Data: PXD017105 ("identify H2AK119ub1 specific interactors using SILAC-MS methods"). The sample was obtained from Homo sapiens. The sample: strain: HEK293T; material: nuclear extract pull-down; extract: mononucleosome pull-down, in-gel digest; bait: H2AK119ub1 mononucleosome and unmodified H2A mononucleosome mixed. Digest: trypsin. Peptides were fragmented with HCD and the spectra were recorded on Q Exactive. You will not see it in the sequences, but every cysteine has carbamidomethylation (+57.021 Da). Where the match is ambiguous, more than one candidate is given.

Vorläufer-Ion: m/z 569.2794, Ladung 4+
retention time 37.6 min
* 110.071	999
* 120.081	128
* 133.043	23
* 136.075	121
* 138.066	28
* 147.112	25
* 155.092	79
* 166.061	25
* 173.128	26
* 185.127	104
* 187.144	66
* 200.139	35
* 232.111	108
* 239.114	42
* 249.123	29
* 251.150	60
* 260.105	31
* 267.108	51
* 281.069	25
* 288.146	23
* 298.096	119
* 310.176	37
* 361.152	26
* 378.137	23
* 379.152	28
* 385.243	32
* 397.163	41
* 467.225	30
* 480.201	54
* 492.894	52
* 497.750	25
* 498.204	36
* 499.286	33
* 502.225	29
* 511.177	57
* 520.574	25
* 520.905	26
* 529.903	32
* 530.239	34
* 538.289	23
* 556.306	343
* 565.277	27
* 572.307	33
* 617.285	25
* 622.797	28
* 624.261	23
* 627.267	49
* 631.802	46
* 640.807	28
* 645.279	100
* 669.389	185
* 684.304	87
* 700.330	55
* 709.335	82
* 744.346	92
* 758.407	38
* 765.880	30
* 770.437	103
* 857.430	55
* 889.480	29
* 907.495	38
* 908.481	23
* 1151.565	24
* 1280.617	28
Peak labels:
185.127 y(1)
385.243 y(3)
499.286 y(4)
556.306 y(5)
669.389 y(6)
770.437 y(7)
907.495 y(8)
1151.565 y(10)
1280.617 y(11)
640.807 y(11)^2
709.335 y(12)^2
765.880 y(13)^2
298.096 b(2)
397.163 b(3)
645.279 b(5)
744.346 b(6)
857.430 b(7)
497.750 b(8)^2
684.304 b(11)^2
502.225 b(12)^3
538.289 y(5)-H2O
889.480 y(8)-H2O
631.802 y(11)-H2O^2
700.330 y(12)-H2O^2
379.152 b(3)-H2O
480.201 b(4)-H2O
627.267 b(5)-H2O
617.285 a(5)
232.111 int CV-CO
239.114 int HT
249.123 int TF
251.150 int LH
260.105 int CV
267.108 int HE
361.152 int CVT
467.225 int DHTL
511.177 int HEED
110.071 Imm-H
120.081 Imm-F
133.043 Imm-C(cam)
Putative IDs:
* HCVTFVLHEEDHTLGNSLR[+10.0083], probability 0.99
Elemental formula: C91[13C]6H150N26[15N]4O31S; Precursor error: -0.1 ppm; Cleavages seen: 14 of 18; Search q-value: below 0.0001; Protein match: DNA-directed RNA polymerases I and III subunit RPAC2 (POLR1D, P0DPB6); Species: Homo sapiens; Stretches of unproven order: H1-C2, T4-F5, E10-D11, S17-L18